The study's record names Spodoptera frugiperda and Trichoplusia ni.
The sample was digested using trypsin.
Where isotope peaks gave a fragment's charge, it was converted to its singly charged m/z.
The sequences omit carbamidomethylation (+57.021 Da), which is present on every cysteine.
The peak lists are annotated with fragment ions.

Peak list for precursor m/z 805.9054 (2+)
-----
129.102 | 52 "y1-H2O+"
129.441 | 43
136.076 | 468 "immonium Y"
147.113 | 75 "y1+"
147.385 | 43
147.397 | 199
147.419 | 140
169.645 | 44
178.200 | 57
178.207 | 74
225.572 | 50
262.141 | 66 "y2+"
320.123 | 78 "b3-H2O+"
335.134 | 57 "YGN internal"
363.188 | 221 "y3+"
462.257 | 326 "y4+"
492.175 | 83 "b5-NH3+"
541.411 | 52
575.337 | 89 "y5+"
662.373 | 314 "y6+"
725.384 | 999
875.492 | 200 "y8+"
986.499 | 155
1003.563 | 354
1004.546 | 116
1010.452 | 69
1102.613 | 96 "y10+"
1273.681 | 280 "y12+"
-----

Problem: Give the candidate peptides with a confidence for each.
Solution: SSYGNVQNVSIVTDK
Estimated confidence: 0.99

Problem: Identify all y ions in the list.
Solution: y1, y2, y3, y4, y5, y6, y8, y10 and y12.

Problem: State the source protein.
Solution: Heterogeneous nuclear ribonucleoprotein A1, A2/B1 homolog (LOC118269926, A0A2H1VBA5, Spodoptera frugiperda), residues 131 to 145 (shared; other genes: 1).

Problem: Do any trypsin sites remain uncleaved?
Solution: No.